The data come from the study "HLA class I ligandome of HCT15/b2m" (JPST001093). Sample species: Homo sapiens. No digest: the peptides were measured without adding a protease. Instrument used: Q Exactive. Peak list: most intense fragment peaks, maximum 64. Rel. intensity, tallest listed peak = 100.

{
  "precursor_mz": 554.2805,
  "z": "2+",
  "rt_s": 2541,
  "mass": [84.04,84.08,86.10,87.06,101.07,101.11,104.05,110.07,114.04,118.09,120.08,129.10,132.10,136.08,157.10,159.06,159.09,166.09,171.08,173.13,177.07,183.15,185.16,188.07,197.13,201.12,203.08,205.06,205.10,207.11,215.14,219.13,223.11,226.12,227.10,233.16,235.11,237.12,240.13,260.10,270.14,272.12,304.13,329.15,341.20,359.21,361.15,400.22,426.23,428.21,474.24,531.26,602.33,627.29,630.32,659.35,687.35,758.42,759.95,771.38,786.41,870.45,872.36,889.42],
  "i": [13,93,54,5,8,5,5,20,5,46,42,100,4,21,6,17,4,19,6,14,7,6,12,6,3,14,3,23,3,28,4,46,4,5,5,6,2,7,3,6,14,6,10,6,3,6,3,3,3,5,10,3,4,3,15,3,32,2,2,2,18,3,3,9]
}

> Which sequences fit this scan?
KMVDGVGVCTV
Estimated confidence: almost certain

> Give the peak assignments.
118.09 [y1], 219.13 [y2], 359.21 [b3], 474.24 [b4], 531.26 [b5], 630.32 [b6], 687.35 [b7], 786.41 [b8], 889.42 [b9], 201.12 [y2-H2O], 304.13 [y3-H2O], 341.20 [b3-H2O], 101.11 [a1], 602.33 [a6], 659.35 [a7], 758.42 [a8], 260.10 [int GVC], 272.12 [int VDG], 329.15 [int DGVG], 361.15 [int GVCT], 84.08 [imm. K-NH3], 104.05 [imm. M]